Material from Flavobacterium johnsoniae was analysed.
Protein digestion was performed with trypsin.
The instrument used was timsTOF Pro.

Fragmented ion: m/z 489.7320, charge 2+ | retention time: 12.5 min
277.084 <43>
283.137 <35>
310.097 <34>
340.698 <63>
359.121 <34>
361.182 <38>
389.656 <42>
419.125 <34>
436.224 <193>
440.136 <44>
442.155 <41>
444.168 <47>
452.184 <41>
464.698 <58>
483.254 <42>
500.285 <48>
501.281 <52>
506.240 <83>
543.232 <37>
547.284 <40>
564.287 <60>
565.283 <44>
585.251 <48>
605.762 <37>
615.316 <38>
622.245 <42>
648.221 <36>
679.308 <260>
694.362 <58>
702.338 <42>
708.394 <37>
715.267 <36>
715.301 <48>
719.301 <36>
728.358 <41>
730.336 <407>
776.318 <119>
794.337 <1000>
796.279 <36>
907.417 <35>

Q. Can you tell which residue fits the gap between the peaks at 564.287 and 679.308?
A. Here the gap is 115.021, a match for aspartate (D) with its residue mass of 115.027.

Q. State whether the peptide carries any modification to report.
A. The answer is yes: oxidation on M6.

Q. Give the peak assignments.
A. 359.121 -> internal DDQ | 436.224 -> y4 | 500.285 -> y5-CH4SO | 543.232 -> b5 | 564.287 -> y5 | 679.308 -> y6 | 730.336 -> y7-CH4SO | 776.318 -> y7-H2O | 794.337 -> y7 | 907.417 -> y8

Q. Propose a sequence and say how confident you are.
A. AIDDQM[+15.9949]AAK, very high

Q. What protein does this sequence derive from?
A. DUF4136 domain-containing protein (SAMN05444388_11386, A0A1M6S526), residues 62 to 70.

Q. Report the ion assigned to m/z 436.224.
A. Ion: y4. m/z: 436.224. Corresponds to the last 4 residues (MAAK), charge 1+.